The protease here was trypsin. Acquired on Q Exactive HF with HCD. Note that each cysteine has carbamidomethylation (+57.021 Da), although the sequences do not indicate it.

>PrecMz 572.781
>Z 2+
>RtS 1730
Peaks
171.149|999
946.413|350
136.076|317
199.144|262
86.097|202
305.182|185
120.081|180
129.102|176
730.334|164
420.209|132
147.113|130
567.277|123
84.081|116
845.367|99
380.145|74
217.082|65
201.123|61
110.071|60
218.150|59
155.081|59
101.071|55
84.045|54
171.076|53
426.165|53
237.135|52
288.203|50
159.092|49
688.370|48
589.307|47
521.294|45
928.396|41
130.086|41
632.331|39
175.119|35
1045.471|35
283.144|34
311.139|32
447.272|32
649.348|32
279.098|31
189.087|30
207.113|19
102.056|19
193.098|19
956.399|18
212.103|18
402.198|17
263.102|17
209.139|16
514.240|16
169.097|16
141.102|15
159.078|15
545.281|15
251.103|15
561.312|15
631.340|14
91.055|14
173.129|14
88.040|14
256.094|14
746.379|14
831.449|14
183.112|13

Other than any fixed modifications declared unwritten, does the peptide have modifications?
No, there is none to report.

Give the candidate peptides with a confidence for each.
1. VVTDYFDSAK | almost certain, 99%

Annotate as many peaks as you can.
ion	m/z
immonium K-17	84.081
immonium D	88.040
immonium F	120.081
y1-18	129.102
y1-17	130.086
immonium Y	136.076
y1	147.113
SA internal	159.078
a2	171.149
TD-28 internal	189.087
b2	199.144
y2-17	201.123
TD internal	217.082
y2	218.150
DY-28 internal	251.103
FD internal	263.102
DY internal	279.098
YF-28 internal	283.144
y3	305.182
YF internal	311.139
TDY internal	380.145
y4-18	402.198
y4	420.209
DYF internal	426.165
y9-18^2+	514.240
y5	567.277
y6	730.334
y7	845.367
y8-18	928.396
y8	946.413

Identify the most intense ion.
m/z 171.149 is identified as a2, representing the first 2 residues (VV), charge 1+, minus CO.

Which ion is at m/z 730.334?
m/z 730.334 is assigned as y6, that is, the last 6 residues (YFDSAK), charge 1+.